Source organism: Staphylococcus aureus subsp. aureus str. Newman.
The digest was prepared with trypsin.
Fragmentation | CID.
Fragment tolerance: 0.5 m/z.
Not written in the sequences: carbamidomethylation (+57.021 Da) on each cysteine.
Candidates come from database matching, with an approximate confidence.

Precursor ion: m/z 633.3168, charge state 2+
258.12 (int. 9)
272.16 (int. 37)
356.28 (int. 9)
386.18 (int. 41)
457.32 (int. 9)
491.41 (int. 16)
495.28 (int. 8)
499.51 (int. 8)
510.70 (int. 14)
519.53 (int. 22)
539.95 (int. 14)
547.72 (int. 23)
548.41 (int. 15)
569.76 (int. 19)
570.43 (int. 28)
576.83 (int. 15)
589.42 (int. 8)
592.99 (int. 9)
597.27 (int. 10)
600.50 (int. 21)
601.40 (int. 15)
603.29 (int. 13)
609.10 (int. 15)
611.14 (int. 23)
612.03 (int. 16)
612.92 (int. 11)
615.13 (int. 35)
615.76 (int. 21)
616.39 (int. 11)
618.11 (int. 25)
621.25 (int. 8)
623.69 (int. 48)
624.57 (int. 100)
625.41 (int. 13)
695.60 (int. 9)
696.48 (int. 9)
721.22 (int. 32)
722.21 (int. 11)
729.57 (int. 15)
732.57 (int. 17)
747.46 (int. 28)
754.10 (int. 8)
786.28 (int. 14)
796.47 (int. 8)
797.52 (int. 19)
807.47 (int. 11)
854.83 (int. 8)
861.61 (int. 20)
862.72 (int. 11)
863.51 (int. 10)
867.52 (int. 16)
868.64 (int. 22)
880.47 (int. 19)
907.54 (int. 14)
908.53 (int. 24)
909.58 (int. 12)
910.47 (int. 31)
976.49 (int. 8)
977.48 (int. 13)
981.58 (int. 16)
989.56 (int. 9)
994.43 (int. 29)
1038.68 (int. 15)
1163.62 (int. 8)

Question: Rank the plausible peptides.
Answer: {"LNQYM[Oxidation]TLNPR": "firm, 99%"}

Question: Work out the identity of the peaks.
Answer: y2 (272.16), y3 (386.18), y4 (499.51), y5 (600.50), y6 (747.46), y7 (910.47), y8 (1038.68), y9 2+ (576.83), b3 (356.28), b7 (880.47), b8 (994.43), b8-H2O (976.49), b8-NH3 (977.48), prec-H2O 2+ (624.57)

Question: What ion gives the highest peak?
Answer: The signal at m/z 624.57 is annotated prec-H2O 2+: the whole peptide after loss of water.

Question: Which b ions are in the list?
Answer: b3, b7 and b8.

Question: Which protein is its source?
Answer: Citrate synthase (citZ, A0A0H3K8Z0), residues 67 to 76.

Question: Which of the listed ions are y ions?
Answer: y2, y3, y4, y5, y6, y7, y8 and y9.